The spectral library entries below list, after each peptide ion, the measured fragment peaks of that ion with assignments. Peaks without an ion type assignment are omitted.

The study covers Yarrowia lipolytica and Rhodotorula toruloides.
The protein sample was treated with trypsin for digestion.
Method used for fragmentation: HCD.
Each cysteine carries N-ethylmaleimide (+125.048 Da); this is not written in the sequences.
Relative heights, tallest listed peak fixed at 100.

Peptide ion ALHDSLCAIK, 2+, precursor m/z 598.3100
BEGIN PEAKS
[110.070,13.5] imm. H
[129.101,4.7] y1-H2O
[130.085,5.4] y1-NH3
[147.111,12.1] y1
[157.132,9.9] a2
[185.127,2.0] b2
[251.149,1.4] internal LH
[253.092,5.2] internal HD
[260.195,2.9] y2
[304.176,3.9] b3-H2O
[322.186,11.4] b3
[331.232,1.3] y3
[437.213,3.4] b4
[497.244,1.9] y8-H2O²⁺
[506.249,100.0] y8²⁺
[524.243,1.9] b5
[559.287,3.4] y4
[562.790,10.9] y9²⁺
[589.303,2.5] precursor-H2O²⁺
[619.318,1.6] b6-H2O
[637.328,1.9] b6
[672.371,1.3] y5
[759.404,10.5] y6
[837.392,2.3] a7
[865.385,8.8] b7
[874.432,30.4] y7
[908.431,1.3] a8
[936.423,11.9] b8
[1011.491,17.3] y8
[1049.506,4.4] b9
END PEAKS
Probability correct: 0.99

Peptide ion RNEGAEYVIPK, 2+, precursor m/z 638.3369
BEGIN PEAKS
[129.102,4.8] y1-H2O
[136.075,4.1] imm. Y
[147.112,4.5] y1
[226.155,10.2] y2-H2O
[244.165,76.0] y2
[357.249,5.5] y3
[400.193,1.3] b3
[410.683,6.2] b7²⁺
[460.217,5.6] b8²⁺
[619.383,1.1] y5
[629.825,3.0] precursor-NH3²⁺
[657.296,8.9] b6
[820.358,19.0] b7
[891.431,7.1] a8
[902.405,1.4] b8-NH3
[919.426,39.3] b8
[1004.515,29.6] a9
[1015.481,1.7] b9-NH3
[1032.509,100.0] b9
END PEAKS
Probability correct: 0.99